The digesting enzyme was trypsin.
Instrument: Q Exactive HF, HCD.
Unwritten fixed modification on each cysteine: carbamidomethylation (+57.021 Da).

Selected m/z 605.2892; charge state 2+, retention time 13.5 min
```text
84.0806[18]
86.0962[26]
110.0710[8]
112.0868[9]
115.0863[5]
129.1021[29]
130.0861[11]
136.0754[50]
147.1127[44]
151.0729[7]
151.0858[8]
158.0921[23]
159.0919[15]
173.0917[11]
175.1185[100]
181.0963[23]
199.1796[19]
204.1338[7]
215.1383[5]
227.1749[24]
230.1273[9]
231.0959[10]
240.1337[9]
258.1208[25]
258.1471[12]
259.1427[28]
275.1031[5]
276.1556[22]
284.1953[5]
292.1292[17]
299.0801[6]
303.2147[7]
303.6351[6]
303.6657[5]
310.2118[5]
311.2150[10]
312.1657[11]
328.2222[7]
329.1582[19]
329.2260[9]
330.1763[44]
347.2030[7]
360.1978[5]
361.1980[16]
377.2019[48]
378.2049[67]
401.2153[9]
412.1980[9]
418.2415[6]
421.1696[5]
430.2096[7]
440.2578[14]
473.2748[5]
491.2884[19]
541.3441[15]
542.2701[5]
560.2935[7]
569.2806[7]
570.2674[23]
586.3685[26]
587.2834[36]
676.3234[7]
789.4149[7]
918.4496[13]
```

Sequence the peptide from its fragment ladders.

At charge 2+, a precursor m/z of 605.2892 gives a neutral mass of 1208.564 Da.

Reading the y ions from the C-terminus, with water plus a proton (19.018) as the start:
y1 147.1127: +128.0949 = K
y2 303.2147: +156.1020 = R
y3 418.2415: +115.0268 = D
y5 676.3234: +258.0819 = tentatively E + E
y6 789.4149: +113.0915 = L/I
y7 918.4496: +129.0347 = E
MH+ - last y ion: 291.12 = a mass that would fit Q + Y

b series, read from the N-terminus, starting from a proton (1.007):
b2 292.1292: +291.1219 = a mass that would fit Q + Y
b3 421.1696: +129.0404 = E

Result: (291.1219 Da)EL(258.0819 Da)DRK, incomplete where a mass is shown. L stands for leucine or isoleucine, which have the same mass.

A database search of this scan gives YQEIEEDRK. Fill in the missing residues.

Gap 291.1219 -> YQ (291.122)
Gap 258.0819 -> EE (258.085)
The peptide's calculated mass is 1208.567 Da.

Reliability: 0.99
Peak labels: 84.0806: K-17 immonium, 86.0962: L/I immonium, 112.0868: R-17 immonium, 129.1021: y1-18, 130.0861: y1-17, 136.0754: Y immonium, 147.1127: y1, 275.1031: b2-17, 292.1292: b2, 303.2147: y2, 401.2153: y3-17, 418.2415: y3, 421.1696: b3, 676.3234: y5, 789.4149: y6, 918.4496: y7